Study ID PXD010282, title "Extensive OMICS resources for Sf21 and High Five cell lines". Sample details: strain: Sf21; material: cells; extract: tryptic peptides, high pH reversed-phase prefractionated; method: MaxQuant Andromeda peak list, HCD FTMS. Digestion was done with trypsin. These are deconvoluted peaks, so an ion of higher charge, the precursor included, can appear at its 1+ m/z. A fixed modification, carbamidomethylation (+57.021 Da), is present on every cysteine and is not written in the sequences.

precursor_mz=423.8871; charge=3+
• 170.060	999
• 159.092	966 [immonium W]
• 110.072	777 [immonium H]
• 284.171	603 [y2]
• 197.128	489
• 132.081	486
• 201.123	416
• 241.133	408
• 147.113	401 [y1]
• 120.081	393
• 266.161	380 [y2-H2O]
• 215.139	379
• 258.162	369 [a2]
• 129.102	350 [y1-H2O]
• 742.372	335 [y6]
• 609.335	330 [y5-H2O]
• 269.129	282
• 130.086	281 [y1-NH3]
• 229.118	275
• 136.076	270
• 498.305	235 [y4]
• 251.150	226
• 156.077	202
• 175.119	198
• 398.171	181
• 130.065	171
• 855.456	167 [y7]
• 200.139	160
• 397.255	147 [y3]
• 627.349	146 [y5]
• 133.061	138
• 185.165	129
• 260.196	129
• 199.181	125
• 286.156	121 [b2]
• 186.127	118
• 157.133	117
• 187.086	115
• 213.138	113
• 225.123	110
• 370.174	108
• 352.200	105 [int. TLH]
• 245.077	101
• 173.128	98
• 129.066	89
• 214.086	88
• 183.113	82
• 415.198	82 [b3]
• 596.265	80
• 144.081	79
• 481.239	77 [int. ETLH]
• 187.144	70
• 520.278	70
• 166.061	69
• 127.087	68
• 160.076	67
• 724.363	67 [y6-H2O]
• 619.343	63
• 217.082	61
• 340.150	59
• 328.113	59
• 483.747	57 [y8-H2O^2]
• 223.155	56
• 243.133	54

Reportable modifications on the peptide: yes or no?
None.

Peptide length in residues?
10 residues in total.

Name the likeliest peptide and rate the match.
1) WVEIDETLHK (confidence 0.99)